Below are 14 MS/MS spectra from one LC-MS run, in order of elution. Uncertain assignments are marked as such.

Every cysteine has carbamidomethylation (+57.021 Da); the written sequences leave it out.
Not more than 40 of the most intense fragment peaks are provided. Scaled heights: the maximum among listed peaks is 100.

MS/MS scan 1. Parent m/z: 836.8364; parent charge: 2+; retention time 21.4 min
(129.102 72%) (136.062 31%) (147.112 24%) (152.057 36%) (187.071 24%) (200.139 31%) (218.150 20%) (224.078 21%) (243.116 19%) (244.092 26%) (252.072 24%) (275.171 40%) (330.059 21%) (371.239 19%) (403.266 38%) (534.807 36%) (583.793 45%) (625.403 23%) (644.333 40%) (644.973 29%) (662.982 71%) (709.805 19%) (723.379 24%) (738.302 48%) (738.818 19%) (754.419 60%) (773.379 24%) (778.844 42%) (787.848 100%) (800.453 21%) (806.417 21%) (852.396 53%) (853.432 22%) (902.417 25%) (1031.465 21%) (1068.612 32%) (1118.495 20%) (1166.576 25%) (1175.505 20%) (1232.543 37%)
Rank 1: VGGEGGSEEEGS(ph)DKGAK
Reliability: 99%
Precursor error: -2.5 ppm; Explained intensity: 47%; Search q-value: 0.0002
What each peak is: 147.112 is y1 | 218.150 is y2 | 275.171 is y3 | 403.266 is y4 | 200.139 is y2-H2O | 644.333 is y7-H3PO4 | 773.379 is y8-H3PO4 | 902.417 is y9-H3PO4 | 1031.465 is y10-H3PO4 | 1118.495 is y11-H3PO4 | 1175.505 is y12-H3PO4 | 1232.543 is y13-H3PO4 | 709.805 is y15-H3PO4^2+ | 738.302 is y16-H3PO4^2+ | 129.102 is a2 | 787.848 is precursor-H3PO4^2+ | 187.071 is internal GE | 244.092 is internal GGE

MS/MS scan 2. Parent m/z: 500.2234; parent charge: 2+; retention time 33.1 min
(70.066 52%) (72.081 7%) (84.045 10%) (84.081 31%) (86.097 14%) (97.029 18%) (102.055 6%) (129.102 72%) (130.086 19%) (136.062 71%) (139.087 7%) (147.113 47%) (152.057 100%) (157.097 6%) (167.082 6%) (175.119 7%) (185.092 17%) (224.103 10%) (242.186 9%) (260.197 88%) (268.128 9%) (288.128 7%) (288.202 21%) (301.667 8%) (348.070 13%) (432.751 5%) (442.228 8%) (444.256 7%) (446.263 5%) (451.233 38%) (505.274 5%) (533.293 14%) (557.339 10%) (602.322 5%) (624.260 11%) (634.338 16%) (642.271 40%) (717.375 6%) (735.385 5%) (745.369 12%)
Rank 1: S(ph)PTTSADLK
Reliability: 98%
Precursor error: +0.1 ppm; Explained intensity: 56%
What each peak is: 147.113 is y1 | 260.197 is y2 | 446.263 is y4 | 533.293 is y5 | 634.338 is y6 | 735.385 is y7 | 129.102 is y1-H2O | 130.086 is y1-NH3 | 242.186 is y2-H2O | 717.375 is y7-H2O | 167.082 is b2-H3PO4 | 268.128 is b3-H3PO4 | 642.271 is b7-H3PO4 | 451.233 is precursor-H3PO4^2+ | 70.066 is immonium P | 84.081 is immonium K-NH3 | 86.097 is immonium L/I

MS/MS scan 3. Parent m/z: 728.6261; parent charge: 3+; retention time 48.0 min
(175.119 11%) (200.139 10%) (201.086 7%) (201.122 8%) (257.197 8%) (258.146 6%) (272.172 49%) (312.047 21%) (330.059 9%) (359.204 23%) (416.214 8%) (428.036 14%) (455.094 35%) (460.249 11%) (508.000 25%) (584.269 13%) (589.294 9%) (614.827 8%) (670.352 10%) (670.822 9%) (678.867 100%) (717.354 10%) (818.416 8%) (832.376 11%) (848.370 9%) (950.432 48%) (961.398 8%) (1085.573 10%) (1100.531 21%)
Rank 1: LSEGS(ph)QPGEEEEDQETPSR
Reliability: 80%
Next best: LS(ph)EGSQPGEEEEDQETPSR, 10%
Same sequence; the site is what is uncertain.
What each peak is for the first candidate: 175.119 is y1 | 359.204 is y3 | 460.249 is y4 | 589.294 is y5 | 717.354 is y6 | 832.376 is y7 | 201.122 is b2 | 584.269 is b6-H3PO4

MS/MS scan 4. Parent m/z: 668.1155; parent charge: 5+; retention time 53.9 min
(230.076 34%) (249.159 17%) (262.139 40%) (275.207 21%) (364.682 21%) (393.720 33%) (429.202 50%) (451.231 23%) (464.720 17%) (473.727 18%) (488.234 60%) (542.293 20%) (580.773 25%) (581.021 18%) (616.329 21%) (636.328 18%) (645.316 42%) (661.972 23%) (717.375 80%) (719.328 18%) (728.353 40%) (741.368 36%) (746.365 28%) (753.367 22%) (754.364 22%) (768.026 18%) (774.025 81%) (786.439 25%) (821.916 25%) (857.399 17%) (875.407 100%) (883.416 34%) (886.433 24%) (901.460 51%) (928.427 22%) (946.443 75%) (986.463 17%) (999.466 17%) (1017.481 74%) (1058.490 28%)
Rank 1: HLLPTS(ph)GAAAT(ph)AAAAAAAAAAVTAASTSYYGRDR
Reliability: 15%
Next best: HLLPTS(ph)GAAATAAAAAAAAAAVT(ph)AASTSYYGRDR, 10%; HLLPT(ph)SGAAAT(ph)AAAAAAAAAAVTAASTSYYGRDR, 10%; HLLPTS(ph)GAAATAAAAAAAAAAVTAAS(ph)TSYYGRDR, 5%; none of these, 60%
Same sequence; the site is what is uncertain.
What each peak is for the first candidate: 1017.481 is y8 | 901.460 is y18^2+ | 857.399 is b8 | 429.202 is b8^2+ | 928.427 is b9 | 464.720 is b9^2+ | 999.466 is b10 | 986.463 is b22-H2O^2+

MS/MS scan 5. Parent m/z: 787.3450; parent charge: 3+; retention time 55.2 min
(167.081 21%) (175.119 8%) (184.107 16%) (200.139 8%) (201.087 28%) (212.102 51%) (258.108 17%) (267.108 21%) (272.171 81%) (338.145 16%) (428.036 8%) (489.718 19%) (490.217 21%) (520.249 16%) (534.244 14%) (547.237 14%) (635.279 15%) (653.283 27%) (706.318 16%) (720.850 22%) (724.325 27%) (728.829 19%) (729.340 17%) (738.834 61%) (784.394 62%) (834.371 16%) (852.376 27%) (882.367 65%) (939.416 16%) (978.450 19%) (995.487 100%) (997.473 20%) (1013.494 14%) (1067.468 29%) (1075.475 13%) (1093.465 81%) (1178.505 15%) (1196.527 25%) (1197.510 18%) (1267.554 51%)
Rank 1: EHASIDAQSGAEAPNPSTSAS(ph)PR
Reliability: 75%
Next best: EHASIDAQSGAEAPNPSTS(ph)ASPR, 10%; EHASIDAQSGAEAPNPST(ph)SASPR, 5%
Same sequence; the site is what is uncertain.
What each peak is for the first candidate: 175.119 is y1 | 272.171 is y2 | 882.367 is y8 | 1093.465 is y10 | 547.237 is y10^2+ | 267.108 is b2 | 338.145 is b3 | 653.283 is b6 | 724.325 is b7 | 852.376 is b8 | 939.416 is b9 | 1067.468 is b11 | 534.244 is b11^2+ | 1196.527 is b12 | 1267.554 is b13 | 784.394 is y8-H3PO4 | 995.487 is y10-H3PO4 | 520.249 is b5-H2O | 635.279 is b6-H2O | 706.318 is b7-H2O | 834.371 is b8-H2O | 489.718 is b10-H2O^2+ | 1178.505 is b12-H2O | 184.107 is internal PN-CO | 201.087 is internal AE | 212.102 is internal PN | 258.108 is internal GAE | 490.217 is b10-H2O^2+ isotope

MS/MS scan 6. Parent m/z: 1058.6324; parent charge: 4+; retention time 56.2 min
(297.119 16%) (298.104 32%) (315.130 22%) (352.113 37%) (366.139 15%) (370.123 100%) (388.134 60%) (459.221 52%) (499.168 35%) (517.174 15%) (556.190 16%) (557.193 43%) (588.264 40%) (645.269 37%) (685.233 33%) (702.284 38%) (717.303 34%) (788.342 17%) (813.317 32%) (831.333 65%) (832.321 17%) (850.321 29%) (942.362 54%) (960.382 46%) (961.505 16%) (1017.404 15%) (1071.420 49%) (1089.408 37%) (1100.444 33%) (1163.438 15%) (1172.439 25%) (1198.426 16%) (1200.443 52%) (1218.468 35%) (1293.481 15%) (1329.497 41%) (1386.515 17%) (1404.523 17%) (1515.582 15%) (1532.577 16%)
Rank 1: EEEEGEKEEEEGQEEEEEEEDEGAKS(ph)DQAEEGGS(ph)EK
Reliability: 90%
Precursor error: +0.9 ppm; Explained intensity: 76%; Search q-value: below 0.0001
What each peak is: 557.193 is y5 | 388.134 is b3 | 517.174 is b4 | 831.333 is b7 | 960.382 is b8 | 1089.408 is b9 | 1218.468 is b10 | 1404.523 is b12 | 1532.577 is b13 | 459.221 is y5-H3PO4 | 588.264 is y6-H3PO4 | 717.303 is y7-H3PO4 | 788.342 is y8-H3PO4 | 1198.426 is y11-H3PO4 | 1172.439 is y21-H3PO4^2+ | 370.123 is b3-H2O | 499.168 is b4-H2O | 556.190 is b5-H2O | 685.233 is b6-H2O | 813.317 is b7-H2O | 942.362 is b8-H2O | 1071.420 is b9-H2O | 1200.443 is b10-H2O | 1329.497 is b11-H2O | 1386.515 is b12-H2O | 297.119 is internal EGQ-H2O | 315.130 is internal EGQ

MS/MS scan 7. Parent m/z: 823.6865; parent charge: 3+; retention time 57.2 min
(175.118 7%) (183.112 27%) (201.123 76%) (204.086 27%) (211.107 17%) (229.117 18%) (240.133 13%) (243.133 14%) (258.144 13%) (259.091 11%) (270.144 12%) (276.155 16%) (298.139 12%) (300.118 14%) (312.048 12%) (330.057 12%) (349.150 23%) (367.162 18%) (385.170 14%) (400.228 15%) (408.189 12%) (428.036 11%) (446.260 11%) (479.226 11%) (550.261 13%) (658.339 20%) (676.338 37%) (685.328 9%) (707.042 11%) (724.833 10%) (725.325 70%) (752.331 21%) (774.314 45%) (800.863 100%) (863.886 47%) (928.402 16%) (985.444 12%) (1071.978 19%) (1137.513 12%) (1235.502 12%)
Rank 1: EVSSLEGS(ph)PPPCRGQEEAACTK
Reliability: 90%
Precursor error: +1.1 ppm; Explained intensity: 46%
What each peak is: 408.189 is y3 | 479.226 is y4 | 550.261 is y5 | 752.331 is y13^2+ | 800.863 is y14^2+ | 229.117 is b2 | 863.886 is y16-H3PO4^2+ | 928.402 is y17-H3PO4^2+ | 1071.978 is y20-H3PO4^2+ | 211.107 is b2-H2O | 298.139 is b3-H2O | 385.170 is b4-H2O | 201.123 is a2 | 243.133 is internal LE | 259.091 is internal EE

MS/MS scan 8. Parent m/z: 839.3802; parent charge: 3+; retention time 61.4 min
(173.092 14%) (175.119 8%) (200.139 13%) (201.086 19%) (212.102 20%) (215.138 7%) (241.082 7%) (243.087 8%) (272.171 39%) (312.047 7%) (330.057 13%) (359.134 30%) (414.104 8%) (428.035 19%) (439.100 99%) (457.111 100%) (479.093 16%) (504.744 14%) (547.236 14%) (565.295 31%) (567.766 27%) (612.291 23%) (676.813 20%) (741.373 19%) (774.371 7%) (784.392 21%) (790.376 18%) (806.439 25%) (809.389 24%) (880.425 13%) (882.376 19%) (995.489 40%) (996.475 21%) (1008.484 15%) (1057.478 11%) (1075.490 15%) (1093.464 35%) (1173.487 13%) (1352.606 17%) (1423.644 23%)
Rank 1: REHASIDAQSGAEAPNPSTSAS(ph)PR
Reliability: 70%
Next best: REHASIDAQSGAEAPNPSTS(ph)ASPR, 10%; REHASIDAQSGAEAPNPST(ph)SASPR, 5%; none of these, 15%
Same sequence; the site is what is uncertain.
What each peak is for the first candidate: 175.119 is y1 | 272.171 is y2 | 882.376 is y8 | 1093.464 is y10 | 547.236 is y10^2+ | 809.389 is b7 | 880.425 is b8 | 1008.484 is b9 | 504.744 is b9^2+ | 612.291 is b12^2+ | 1352.606 is b13 | 676.813 is b13^2+ | 1423.644 is b14 | 784.392 is y8-H3PO4 | 995.489 is y10-H3PO4 | 567.766 is b11-H2O^2+

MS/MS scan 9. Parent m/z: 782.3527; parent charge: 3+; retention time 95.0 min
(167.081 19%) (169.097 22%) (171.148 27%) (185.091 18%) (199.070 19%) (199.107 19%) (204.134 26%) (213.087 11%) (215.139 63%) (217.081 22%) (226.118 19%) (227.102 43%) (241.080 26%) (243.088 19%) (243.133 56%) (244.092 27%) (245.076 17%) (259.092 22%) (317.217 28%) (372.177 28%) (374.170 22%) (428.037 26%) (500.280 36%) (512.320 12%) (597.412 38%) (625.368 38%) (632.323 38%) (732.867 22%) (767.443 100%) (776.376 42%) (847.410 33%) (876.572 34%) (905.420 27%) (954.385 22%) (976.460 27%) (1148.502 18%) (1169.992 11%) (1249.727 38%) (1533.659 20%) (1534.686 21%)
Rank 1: IEEIKTPDS(ph)FEESQGEEIGK
Reliability: 45%
Next best: IEEIKT(ph)PDSFEESQGEEIGK, 40%
Same sequence; the site is what is uncertain.
What each peak is for the first candidate: 204.134 is y2 | 317.217 is y3 | 632.323 is y6 | 847.410 is y8 | 976.460 is y9 | 243.133 is b2 | 372.177 is b3 | 1533.659 is y14-H3PO4 | 215.139 is a2

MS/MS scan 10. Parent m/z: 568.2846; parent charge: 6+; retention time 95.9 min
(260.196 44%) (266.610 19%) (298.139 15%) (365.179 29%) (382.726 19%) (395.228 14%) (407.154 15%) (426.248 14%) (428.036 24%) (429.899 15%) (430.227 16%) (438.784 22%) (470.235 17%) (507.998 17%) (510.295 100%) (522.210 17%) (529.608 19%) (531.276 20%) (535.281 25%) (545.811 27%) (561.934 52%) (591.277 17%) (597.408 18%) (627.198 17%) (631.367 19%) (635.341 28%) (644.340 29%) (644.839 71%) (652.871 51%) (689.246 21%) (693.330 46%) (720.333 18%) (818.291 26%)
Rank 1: TPS(ph)PPEEPSPLPSPTASPNHTLAPASPAPARPR
Reliability: 45%
Next best: T(ph)PSPPEEPSPLPSPTASPNHTLAPASPAPARPR, 35%; none of these, 20%
Same sequence; the site is what is uncertain.
What each peak is for the first candidate: 382.726 is y7^2+ | 426.248 is y8^2+ | 510.295 is y10^2+ | 545.811 is y11^2+ | 652.871 is y13^2+ | 689.246 is b6 | 818.291 is b7 | 365.179 is b4-H3PO4 | 591.277 is b6-H3PO4 | 720.333 is b7-H3PO4 | 395.228 is internal PSPL

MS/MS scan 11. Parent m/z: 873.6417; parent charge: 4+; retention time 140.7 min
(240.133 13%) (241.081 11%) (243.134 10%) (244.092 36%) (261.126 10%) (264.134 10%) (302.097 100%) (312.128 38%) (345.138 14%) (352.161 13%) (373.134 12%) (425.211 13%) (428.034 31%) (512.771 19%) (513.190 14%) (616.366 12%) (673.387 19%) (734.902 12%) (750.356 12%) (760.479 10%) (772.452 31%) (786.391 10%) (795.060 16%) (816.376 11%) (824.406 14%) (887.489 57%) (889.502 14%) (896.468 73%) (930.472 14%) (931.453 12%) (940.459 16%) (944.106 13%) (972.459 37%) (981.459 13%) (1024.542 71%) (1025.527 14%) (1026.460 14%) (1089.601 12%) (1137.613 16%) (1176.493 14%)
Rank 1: GEDAGM(ox)SSEDDGLPRS(ph)PPEMSLLHDVGPGTTIK
Reliability: 60%
Next best: GEDAGM(ox)S(ph)SEDDGLPRSPPEMSLLHDVGPGTTIK, 15%; GEDAGM(ox)SS(ph)EDDGLPRSPPEMSLLHDVGPGTTIK, 15%; none of these, 10%
Same sequence; the site is what is uncertain.
What each peak is for the first candidate: 616.366 is y6 | 673.387 is y7 | 772.452 is y8 | 887.489 is y9 | 1024.542 is y10 | 512.771 is y10^2+ | 1137.613 is y11 | 734.902 is y14^2+ | 896.468 is y17^2+ | 972.459 is y27^3+ | 302.097 is b3 | 373.134 is b4 | 513.190 is b6-CH4SO | 345.138 is a4 | 244.092 is internal DAG | 352.161 is internal HDV

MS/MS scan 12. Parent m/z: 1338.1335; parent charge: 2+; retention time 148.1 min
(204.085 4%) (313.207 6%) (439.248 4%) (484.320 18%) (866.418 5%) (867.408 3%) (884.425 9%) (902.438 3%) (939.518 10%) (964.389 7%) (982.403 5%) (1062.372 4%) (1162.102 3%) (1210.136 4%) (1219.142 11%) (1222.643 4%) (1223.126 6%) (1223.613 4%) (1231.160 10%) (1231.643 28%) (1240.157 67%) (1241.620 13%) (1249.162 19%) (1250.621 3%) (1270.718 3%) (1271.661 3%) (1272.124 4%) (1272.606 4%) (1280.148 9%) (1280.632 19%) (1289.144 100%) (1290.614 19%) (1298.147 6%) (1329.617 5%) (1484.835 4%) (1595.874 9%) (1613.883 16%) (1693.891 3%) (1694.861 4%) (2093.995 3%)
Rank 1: RRGS(ph)S(ph)GSVDETLFALPAASEPVIR
Reliability: 45%
Next best: RRGS(ph)SGS(ph)VDETLFALPAASEPVIR, 30%; RRGSS(ph)GS(ph)VDETLFALPAASEPVIR, 10%
Same sequence; the site is what is uncertain.
What each peak is for the first candidate: 484.320 is y4 | 939.518 is y9 | 1484.835 is y14 | 1613.883 is y15 | 313.207 is b2 | 1062.372 is b9 | 1595.874 is y15-H2O | 439.248 is b4-H3PO4 | 964.389 is b9-H3PO4 | 1289.144 is precursor-H3PO4^2+ | 1329.617 is precursor-NH3^2+

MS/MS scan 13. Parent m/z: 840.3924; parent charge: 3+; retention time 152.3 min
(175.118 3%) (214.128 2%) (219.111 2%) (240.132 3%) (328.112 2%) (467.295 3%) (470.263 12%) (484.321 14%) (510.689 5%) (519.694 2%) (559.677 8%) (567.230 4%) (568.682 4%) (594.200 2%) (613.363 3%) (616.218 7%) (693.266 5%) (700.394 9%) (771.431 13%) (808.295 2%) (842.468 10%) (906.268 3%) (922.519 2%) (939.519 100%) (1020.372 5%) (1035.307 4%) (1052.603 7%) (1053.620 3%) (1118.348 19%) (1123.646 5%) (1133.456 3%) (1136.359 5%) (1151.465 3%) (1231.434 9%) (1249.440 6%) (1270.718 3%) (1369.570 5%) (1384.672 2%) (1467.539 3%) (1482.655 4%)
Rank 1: RGS(ph)SGS(ph)VDETLFALPAASEPVIR
Reliability: 40%
Next best: RGSS(ph)GS(ph)VDETLFALPAASEPVIR, 35%; RGS(ph)S(ph)GSVDETLFALPAASEPVIR, 25%
Same sequence; the site is what is uncertain.
What each peak is for the first candidate: 175.118 is y1 | 484.321 is y4 | 613.363 is y5 | 700.394 is y6 | 771.431 is y7 | 842.468 is y8 | 939.519 is y9 | 470.263 is y9^2+ | 1052.603 is y10 | 1123.646 is y11 | 214.128 is b2 | 906.268 is b8 | 1035.307 is b9 | 1136.359 is b10 | 568.682 is b10^2+ | 1249.440 is b11 | 1467.539 is b13 | 467.295 is y4-NH3 | 594.200 is b6-H3PO4 | 693.266 is b7-H3PO4 | 808.295 is b8-H3PO4 | 1118.348 is b10-H2O | 519.694 is b10-H3PO4^2+ | 559.677 is b10-H2O^2+ | 1151.465 is b11-H3PO4 | 1231.434 is b11-H2O | 616.218 is b11-H2O^2+ | 1369.570 is b13-H3PO4 | 1482.655 is b14-H3PO4 | 219.111 is internal FA | 240.132 is internal PAA

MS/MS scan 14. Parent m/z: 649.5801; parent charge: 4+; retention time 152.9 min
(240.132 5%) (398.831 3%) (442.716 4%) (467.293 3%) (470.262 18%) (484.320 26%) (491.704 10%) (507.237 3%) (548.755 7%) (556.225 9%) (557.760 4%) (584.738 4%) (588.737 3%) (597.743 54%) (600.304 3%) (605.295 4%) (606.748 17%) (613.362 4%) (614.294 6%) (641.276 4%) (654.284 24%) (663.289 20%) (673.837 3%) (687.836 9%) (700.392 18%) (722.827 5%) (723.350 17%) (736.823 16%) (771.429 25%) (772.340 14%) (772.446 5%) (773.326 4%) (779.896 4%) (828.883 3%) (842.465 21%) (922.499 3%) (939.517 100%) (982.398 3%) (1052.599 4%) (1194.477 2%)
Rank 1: RRGSSGS(ph)VDETLFALPAASEPVIR
Reliability: 40%
Next best: RRGS(ph)SGSVDETLFALPAASEPVIR, 30%; RRGSS(ph)GSVDETLFALPAASEPVIR, 30%
Same sequence; the site is what is uncertain.
What each peak is for the first candidate: 484.320 is y4 | 613.362 is y5 | 700.392 is y6 | 771.429 is y7 | 842.465 is y8 | 939.517 is y9 | 470.262 is y9^2+ | 1052.599 is y10 | 982.398 is b9 | 491.704 is b9^2+ | 556.225 is b10^2+ | 606.748 is b11^2+ | 663.289 is b12^2+ | 736.823 is b13^2+ | 772.340 is b14^2+ | 828.883 is b15^2+ | 467.293 is y4-NH3 | 922.499 is y9-NH3 | 442.716 is b9-H3PO4^2+ | 507.237 is b10-H3PO4^2+ | 1194.477 is b11-H2O | 557.760 is b11-H3PO4^2+ | 597.743 is b11-H2O^2+ | 654.284 is b12-H2O^2+ | 687.836 is b13-H3PO4^2+ | 723.350 is b14-H3PO4^2+ | 779.896 is b15-H3PO4^2+ | 240.132 is internal PAA

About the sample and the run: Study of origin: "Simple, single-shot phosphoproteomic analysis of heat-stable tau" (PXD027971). Species listed for the study: Macaca mulatta and Rattus norvegicus. Sample details: material: dorsolateral prefrontal cortex; time: 28.6 years of age; age group: aged; extract: heat-stable fraction, TiO2 phosphopeptide enrichment. Enzymatic digestion was performed using trypsin. Note that the instrument was Q Exactive.